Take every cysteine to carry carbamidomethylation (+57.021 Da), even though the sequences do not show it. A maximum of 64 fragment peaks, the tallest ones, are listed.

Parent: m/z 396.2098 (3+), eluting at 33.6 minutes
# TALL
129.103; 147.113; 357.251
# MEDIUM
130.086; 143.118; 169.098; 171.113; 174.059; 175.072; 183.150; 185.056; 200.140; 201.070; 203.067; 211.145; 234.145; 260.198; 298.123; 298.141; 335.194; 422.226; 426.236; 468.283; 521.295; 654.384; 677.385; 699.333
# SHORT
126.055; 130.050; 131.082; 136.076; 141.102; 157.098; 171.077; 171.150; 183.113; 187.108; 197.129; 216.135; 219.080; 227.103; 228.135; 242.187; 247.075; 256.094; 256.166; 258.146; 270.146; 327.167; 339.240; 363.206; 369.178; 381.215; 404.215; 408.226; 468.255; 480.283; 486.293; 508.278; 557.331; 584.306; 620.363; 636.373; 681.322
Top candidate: MDSAKPAEPLK (0.99)
Theoretical neutral mass: 1185.6064 Da; Mass error: +1.0 ppm; Cleavages seen: 7 of 10; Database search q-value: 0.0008; Source protein: Cell division protein FtsZ (ftsZ, D5RBA6); Position in protein: 327-337; Precursor neutral mass: 1185.608 Da
Explained peaks:
129.103	y_1-H2O
130.086	y_1-NH3
147.113	y_1
219.080	a_2
242.187	y_2-H2O
247.075	b_2
260.198	y_2
298.141	int. PAE
339.240	y_3-H2O
357.251	y_3
426.236	int. KPAE
468.283	y_4-H2O
486.293	y_4
508.278	int. PAEPL
557.331	y_5
636.373	y_6-H2O
654.384	y_6

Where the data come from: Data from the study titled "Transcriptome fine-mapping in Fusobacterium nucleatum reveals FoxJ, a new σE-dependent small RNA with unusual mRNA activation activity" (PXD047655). Material from Fusobacterium nucleatum subsp. nucleatum ATCC 23726 was analysed. Sample conditions: strain: ATCC 23726; material: cells; genome: NZ_CP028109.1. Peptides were generated by digestion with trypsin. Fragmentation by HCD; spectra measured on Orbitrap Fusion.